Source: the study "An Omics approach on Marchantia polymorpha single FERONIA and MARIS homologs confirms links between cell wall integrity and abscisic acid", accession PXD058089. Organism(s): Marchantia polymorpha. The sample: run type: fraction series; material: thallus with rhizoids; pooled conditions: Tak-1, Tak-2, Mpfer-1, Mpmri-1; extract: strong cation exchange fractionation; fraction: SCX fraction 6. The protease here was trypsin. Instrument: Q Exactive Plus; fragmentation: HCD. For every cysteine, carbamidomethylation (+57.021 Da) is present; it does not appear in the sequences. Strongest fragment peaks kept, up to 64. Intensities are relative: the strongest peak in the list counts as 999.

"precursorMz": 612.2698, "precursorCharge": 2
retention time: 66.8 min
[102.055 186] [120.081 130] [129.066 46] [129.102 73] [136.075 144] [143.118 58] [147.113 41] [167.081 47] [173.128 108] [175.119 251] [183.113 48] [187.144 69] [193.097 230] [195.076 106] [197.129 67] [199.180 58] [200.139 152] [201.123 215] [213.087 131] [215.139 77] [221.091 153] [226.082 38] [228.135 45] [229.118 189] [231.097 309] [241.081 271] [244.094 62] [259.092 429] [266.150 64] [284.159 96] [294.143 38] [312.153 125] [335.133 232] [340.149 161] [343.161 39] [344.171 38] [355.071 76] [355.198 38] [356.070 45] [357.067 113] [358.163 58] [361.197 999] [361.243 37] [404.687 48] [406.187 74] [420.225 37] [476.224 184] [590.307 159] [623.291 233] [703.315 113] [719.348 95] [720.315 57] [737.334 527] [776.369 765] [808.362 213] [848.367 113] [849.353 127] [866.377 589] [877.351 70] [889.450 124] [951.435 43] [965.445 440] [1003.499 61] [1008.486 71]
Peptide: EEVENFDWR
Certainty: secure, 99%
Elemental formula: C54H74N14O19
Precursor error: -0.3 ppm
Explained intensity: 58%
Stretches of unproven order: none
Peak identities: 361.197 -> y2 | 866.377 -> y6 | 737.334 -> y5 | 965.445 -> y7 | 259.092 -> b2 | 231.097 -> a2 | 241.081 -> b2-18 | 175.119 -> y1 | 623.291 -> y4 | 201.123 -> internal EV-28 | 229.118 -> internal EV | 102.055 -> a1 | 476.224 -> y3 | 340.149 -> b3-18 | 120.081 -> immonium F | 849.353 -> y6-17 | 312.153 -> y4^2 | 848.367 -> y6-18 | 244.094 -> internal EN | 358.163 -> b3 | 720.315 -> y5-17 | 343.161 -> internal VEN | 226.082 -> internal EN-18 | 344.171 -> y2-17
Further peaks fit a co-eluting peptide: GYNIGELAACR [z=2] - 221.091 -> b2 | 335.133 -> b3 | 406.187 -> y3 | 590.307 -> y5 | 719.348 -> y6 | 776.369 -> y7 | 889.450 -> y8 | 1003.499 -> y9